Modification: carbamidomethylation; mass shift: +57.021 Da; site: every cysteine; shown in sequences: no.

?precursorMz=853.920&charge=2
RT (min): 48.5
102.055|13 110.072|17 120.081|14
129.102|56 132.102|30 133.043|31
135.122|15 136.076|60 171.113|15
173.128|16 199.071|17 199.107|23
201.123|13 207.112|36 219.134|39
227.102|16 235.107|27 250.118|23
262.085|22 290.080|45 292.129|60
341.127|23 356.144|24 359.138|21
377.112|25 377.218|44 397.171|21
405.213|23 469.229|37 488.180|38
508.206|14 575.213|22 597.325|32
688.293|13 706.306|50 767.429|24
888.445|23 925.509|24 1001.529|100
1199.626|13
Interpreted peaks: 132.102 y(1) +L | 219.134 y(2) +S | 508.206 y(4) +CE | 706.306 y(6) +PT | 235.107 b(2) +YA | 292.129 b(3) +G | 405.213 b(4) +L | 888.445 b(8) | 1001.529 b(9) +L | 1199.626 b(11) +PT | 201.123 y(2)-H2O | 688.293 y(6)-H2O | 207.112 a(2) | 377.218 a(4) | 171.113 int. GL | 199.107 int. PT | 227.102 int. PE | 262.085 int. TC | 290.080 int. CE | 341.127 int. PTC-H2O | 356.144 int. PEE | 359.138 int. PTC | 377.112 int. CES | 469.229 int. PEEL | 488.180 int. PTCE | 575.213 int. PTCES | 102.055 imm(E) | 133.043 imm(C(cam)) | 136.076 imm(Y)
Best match: YAGLKPEELPTCESL 0.99
Chemical formula: C75H119N17O26S; Theoretical neutral mass: 1705.8233 Da; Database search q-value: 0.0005; Organism: Mus musculus; Precursor neutral mass: 1705.825 Da; Termini: one end was not made by the enzyme; Order not shown by the fragments: Y1-A2, K5-E8, P10-T11, C12-E13

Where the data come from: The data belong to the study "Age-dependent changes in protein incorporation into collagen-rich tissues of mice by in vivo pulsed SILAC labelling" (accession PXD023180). The sample was sourced from Mus musculus. Bone/cartilage: DTT/IAA, 4 M GuHCl, trypsin; plasma and cryomilled skin: urea/SDS extraction, methanol/chloroform precipitation, trypsin; C18 SPE. Nano-LC (50 cm EASY-Spray, 60 min gradient) on Orbitrap Fusion Lumos or Q Exactive HF. The protein sample was treated with trypsin for digestion. Ion dissociation was performed by HCD.